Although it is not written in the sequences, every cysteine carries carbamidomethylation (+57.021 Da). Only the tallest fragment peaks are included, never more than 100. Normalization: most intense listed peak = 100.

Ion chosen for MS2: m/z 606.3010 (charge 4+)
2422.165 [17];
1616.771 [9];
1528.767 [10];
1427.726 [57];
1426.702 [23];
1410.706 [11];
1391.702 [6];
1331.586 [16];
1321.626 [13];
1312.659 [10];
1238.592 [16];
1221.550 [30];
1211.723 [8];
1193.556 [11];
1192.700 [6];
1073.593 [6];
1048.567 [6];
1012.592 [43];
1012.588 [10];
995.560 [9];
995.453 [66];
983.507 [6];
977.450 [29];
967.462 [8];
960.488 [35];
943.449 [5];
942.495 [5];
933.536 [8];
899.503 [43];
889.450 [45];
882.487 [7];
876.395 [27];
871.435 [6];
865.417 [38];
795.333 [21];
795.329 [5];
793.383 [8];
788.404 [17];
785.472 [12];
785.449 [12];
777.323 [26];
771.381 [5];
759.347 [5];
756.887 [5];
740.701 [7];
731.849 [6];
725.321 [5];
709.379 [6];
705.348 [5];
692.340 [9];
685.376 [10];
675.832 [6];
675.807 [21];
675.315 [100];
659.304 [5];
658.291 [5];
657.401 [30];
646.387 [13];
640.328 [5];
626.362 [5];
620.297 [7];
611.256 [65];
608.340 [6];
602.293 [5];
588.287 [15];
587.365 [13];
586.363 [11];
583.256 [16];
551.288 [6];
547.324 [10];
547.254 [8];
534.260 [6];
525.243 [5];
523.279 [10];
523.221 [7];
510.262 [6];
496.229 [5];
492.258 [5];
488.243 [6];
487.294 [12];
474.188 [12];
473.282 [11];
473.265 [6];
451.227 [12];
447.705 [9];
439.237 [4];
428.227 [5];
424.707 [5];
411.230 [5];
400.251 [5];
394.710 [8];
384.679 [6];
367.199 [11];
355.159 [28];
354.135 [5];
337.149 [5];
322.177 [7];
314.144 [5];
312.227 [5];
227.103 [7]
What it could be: {"SDDRHPSVTPEQLATLSHEFR": 0.99}
Modified residues: none
Chemical formula: C103H160N32O36
Calculated monoisotopic mass: 2421.1673 Da
Mass error: +3.1 ppm
Explained intensity: 59%
Backbone bonds with an ion: 14 of 20
Protein match: histidine kinase (shkA, A0A0H3C5A3)
Location: 6-26
Neutral mass: 2421.175 Da
Residues the ladder does not order: S1-D2, D3-R4, P6-S7, P10-E11, E19-R21
Peaks accounted for: 675.315 = y5 | 995.453 = b9 | 611.256 = b5 | 1427.726 = y12 | 889.450 = y7 | 865.417 = b16-H2O^2 | 960.488 = y8 | 1221.550 = b11 | 977.450 = b9-H2O | 355.159 = internal PEQ | 876.395 = b8-H2O | 777.323 = b7-H2O | 795.333 = b7 | 2422.165 = precursor | 788.404 = y6 | 1331.586 = b12-H2O | 583.256 = a5 | 588.287 = y4 | 451.227 = y3 | 474.188 = b4 | 1410.706 = y12-NH3 | 1193.556 = a11 | 1528.767 = y13 | 1312.659 = y11-H2O | 447.705 = b8^2 | 1616.771 = b15-H2O | 394.710 = y6^2 | 967.462 = a9 | 740.701 = y19^3 | 227.103 = internal PE | 488.243 = b13^3 | 1073.593 = y9 | 871.435 = y7-H2O | 731.849 = b13^2 | 510.262 = y13^3 | 337.149 = internal PEQ-H2O | 658.291 = y5-NH3 | 942.495 = y8-H2O | 943.449 = y8-NH3 | 771.381 = y6-NH3 | 640.328 = internal PEQLAT
Likely also present: VVINQAINALR (2+), giving 312.227 = b3 | 473.282 = y4 | 586.363 = y5 | 657.401 = y6 | 899.503 = y8 | 1012.588 = y9

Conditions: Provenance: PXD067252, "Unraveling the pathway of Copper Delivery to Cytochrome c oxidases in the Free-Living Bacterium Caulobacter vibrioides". The sample comes from Caulobacter vibrioides NA1000. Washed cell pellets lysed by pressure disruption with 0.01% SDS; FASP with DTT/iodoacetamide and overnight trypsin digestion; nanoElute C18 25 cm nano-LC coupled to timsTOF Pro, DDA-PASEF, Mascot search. Experimental condition: strain: NA1000; material: whole cells. The digest was prepared with trypsin. For these measurements the instrument was timsTOF Pro.